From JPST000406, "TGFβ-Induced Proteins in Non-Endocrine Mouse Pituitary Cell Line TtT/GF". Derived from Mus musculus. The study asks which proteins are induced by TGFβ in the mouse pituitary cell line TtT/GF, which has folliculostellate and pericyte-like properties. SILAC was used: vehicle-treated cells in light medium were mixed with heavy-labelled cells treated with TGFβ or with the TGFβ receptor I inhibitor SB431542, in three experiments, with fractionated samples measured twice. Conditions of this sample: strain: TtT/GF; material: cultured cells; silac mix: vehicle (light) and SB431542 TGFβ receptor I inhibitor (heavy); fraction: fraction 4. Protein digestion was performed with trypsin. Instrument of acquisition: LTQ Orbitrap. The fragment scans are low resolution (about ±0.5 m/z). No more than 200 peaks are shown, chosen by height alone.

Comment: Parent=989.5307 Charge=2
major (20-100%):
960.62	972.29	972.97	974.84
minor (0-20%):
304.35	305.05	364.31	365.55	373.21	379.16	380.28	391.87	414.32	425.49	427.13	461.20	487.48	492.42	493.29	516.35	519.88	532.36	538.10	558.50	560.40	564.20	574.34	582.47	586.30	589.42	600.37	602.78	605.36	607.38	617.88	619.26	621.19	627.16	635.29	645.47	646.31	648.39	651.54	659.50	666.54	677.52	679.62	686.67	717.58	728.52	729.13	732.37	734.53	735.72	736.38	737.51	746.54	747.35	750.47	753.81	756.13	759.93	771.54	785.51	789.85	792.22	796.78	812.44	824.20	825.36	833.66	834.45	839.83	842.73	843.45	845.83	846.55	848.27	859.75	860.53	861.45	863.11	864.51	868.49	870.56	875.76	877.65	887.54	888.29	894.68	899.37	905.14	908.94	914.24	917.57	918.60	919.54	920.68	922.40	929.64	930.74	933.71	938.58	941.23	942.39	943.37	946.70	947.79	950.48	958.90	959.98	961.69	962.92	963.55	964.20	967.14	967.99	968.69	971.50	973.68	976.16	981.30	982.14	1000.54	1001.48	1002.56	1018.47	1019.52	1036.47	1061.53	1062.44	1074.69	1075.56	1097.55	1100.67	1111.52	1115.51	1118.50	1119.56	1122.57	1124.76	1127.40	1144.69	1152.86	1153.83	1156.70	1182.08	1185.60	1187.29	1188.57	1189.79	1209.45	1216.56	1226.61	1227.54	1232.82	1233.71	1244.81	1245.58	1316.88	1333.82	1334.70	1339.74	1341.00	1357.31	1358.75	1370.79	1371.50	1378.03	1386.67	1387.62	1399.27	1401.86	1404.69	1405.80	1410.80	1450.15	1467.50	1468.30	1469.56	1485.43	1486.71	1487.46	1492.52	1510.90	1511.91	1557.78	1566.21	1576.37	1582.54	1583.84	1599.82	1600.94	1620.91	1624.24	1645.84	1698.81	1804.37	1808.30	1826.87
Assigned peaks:
379.16	y(3)
380.28	y(3) isotope
493.29	y(4)
574.34	b(5)
621.19	y(5)
645.47	b(6)
734.53	y(6)
735.72	y(6) isotope
746.54	b(7)
747.35	b(7) isotope
843.45	b(8)-NH3
860.53	b(8)
861.45	b(8) isotope
917.57	b(9)
918.60	b(9) isotope
960.62	y(8)
961.69	y(8) isotope
1000.54	b(10)-H2O
1001.48	b(10)-NH3
1002.56	b(10)-NH3 isotope
1018.47	b(10)
1019.52	b(10) isotope
1061.53	y(9)
1062.44	y(9) isotope
1100.67	y(10)-H2O
1118.50	y(10)
1119.56	y(10) isotope
1227.54	b(12)-NH3
1333.82	y(12)
1386.67	y(13)-H2O
1404.69	y(13)
1405.80	y(13) isotope
1485.43	b(14)
1599.82	b(15)
1600.94	b(15) isotope
Top candidate: ALYLIATNGTPELQNPEK[+6.0201] - 99%
PTMs: a heavy SILAC label on K18
Chemical formula: C82[13C]6H142N22O29
Mass error: -2.3 ppm
Matched intensity: 27%
Bonds covered: 10 of 17
Precursor neutral mass: 1977.047 Da